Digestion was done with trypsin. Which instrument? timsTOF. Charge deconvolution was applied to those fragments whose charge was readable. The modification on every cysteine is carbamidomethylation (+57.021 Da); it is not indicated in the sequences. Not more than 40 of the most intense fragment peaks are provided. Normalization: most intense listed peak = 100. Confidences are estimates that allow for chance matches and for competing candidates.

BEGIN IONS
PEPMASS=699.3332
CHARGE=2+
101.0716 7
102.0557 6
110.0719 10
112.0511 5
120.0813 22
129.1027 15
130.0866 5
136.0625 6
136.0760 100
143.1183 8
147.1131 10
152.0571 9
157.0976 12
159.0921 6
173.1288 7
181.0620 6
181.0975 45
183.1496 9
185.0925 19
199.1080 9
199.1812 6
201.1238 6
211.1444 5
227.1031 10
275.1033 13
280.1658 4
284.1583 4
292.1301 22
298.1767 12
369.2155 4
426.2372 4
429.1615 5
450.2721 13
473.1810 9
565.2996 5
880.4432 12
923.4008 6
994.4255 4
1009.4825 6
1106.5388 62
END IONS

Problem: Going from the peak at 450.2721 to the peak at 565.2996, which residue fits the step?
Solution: The observed gap, 115.0275, agrees with the residue mass of aspartate (D), 115.0269.

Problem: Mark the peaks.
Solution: 147.1131: y1 +K | 450.2721: y4 +GFV | 565.2996: y5 +D | 880.4432: y8 +SDI | 1009.4825: y9 +E | 1106.5388: y10 +P | 292.1301: b2 +YQ | 129.1027: y1-H2O | 130.0866: y1-NH3 | 275.1033: b2-NH3 | 199.1080: int. PE-CO | 227.1031: int. PE | 429.1615: int. PESD | 101.0716: immonium Q | 102.0557: immonium E | 120.0813: immonium F | 136.0760: immonium Y

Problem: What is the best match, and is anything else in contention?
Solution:
1. YQPESDIDGFVK [high]

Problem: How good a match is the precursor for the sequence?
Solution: Calculation gives m/z 699.3328, hence an error of +0.6 ppm.

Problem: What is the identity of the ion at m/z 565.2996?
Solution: The signal at m/z 565.2996 is annotated y5: the last 5 residues (DGFVK), charge 1+.

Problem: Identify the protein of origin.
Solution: Solute carrier family 7 member 14 (Slc7a14, Q8BXR1), residues 431 to 442.